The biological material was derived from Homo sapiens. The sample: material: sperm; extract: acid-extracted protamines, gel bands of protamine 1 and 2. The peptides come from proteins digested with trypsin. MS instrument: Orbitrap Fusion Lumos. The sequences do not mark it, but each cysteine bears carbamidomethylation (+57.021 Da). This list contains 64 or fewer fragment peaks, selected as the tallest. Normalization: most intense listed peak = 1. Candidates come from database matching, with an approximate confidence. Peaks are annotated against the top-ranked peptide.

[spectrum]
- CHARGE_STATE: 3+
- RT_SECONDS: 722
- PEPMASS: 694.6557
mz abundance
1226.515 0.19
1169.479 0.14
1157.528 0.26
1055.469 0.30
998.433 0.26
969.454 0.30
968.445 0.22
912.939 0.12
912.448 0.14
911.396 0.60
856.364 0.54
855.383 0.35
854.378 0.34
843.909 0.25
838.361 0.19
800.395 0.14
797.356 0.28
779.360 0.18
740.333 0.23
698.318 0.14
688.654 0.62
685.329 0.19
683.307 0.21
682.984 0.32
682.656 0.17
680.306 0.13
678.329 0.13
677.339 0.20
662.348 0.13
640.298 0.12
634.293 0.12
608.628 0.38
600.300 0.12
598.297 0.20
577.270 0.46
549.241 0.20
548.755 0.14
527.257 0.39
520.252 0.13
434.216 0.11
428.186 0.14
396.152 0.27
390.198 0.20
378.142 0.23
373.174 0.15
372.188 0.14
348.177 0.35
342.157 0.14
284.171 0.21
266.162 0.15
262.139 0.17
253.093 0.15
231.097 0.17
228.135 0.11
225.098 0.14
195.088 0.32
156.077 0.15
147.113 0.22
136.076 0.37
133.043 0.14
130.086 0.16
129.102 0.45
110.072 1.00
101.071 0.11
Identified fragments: no ion series assigned
Candidates: unassigned